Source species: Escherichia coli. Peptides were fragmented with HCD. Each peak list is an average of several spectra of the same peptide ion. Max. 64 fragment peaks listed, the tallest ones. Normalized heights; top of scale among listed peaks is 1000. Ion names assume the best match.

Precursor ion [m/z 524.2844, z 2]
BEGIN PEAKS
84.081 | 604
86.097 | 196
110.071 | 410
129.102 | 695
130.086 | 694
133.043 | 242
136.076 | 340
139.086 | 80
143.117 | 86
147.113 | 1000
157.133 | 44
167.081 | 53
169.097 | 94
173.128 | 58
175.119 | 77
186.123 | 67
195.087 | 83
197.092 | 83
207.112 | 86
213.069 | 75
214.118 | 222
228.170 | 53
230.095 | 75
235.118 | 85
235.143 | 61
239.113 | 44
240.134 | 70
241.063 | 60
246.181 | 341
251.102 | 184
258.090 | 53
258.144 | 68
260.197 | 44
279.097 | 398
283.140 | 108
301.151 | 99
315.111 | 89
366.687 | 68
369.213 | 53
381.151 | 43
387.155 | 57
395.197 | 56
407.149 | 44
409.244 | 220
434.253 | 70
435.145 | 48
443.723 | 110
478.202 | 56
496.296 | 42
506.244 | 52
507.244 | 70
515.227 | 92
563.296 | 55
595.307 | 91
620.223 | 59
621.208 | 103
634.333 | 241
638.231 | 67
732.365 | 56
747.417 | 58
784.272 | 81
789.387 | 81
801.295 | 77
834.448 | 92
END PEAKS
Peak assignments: 84.081 [Imm-K-17] | 86.097 [Imm-L/I] | 129.102 [y1-18] | 130.086 [y1-17] | 147.113 [y1] | 186.123 [a2] | 197.092 [b2-17] | 214.118 [b2] | 283.140 [b3-18] | 301.151 [b3] | 434.253 [y3] | 563.296 [y4] | 634.333 [y5] | 747.417 [y6] | 834.448 [y7]
Proposed peptide: VNSIAEMRK
ID confidence: high, 99%
Formula: C43H78N14O14S; Theoretical neutral mass: 1046.5543 Da; Intensity explained: 46%; Order not fixed by the main ion series: V1-N2, M7-R8